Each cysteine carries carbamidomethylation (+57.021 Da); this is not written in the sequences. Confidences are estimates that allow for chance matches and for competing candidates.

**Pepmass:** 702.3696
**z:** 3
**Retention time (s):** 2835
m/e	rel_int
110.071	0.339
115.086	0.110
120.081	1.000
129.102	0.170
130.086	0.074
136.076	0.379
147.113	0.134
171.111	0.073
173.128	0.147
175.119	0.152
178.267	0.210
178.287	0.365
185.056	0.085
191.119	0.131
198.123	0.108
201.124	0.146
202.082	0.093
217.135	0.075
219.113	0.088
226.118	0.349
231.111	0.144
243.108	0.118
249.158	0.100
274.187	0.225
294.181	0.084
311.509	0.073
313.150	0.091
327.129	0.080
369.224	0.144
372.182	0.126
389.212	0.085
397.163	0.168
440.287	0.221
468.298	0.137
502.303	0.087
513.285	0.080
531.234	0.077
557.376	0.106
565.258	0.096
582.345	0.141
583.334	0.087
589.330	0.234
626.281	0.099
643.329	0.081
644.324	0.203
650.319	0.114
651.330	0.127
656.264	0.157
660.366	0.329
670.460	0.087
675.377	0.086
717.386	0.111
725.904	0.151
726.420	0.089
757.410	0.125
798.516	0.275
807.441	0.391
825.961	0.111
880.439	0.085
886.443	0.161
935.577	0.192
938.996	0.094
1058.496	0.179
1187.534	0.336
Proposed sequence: NDPQSITADDLHQLLVVAR, very high
Molecular formula: C90H149N27O31; Precursor error: -2.0 ppm; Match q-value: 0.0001
Marked peaks:
| m/z | ion |
|---|---|
| 110.071 | imm H |
| 175.119 | y1 |
| 202.082 | a2 |
| 327.129 | b3 |
| 557.376 | y5 |
| 582.345 | y10++ |
| 670.460 | y6 |
| 675.377 | y12++ |
| 717.386 | y13-NH3++ |
| 725.904 | y13++ |
| 798.516 | y7 |
| 825.961 | y15++ |
| 935.577 | y8 |
Likely also present: YVLHMIEDGEIFASINQK (3+, m/z 703.02): y1 147.113, y3 389.212, b4 513.285, y5 589.330, b5 644.324, y6 660.366, b6 757.410, b7 886.443, b9 1058.496, b10 1187.534

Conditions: The origin of the sample is Homo sapiens. Sample details: material: conditioned medium; strain: leader subpopulation. Peptides were generated by digestion with trypsin. Precursors were fragmented using HCD; instrument: Thermo Orbitrap Fusion Lumos Tribrid.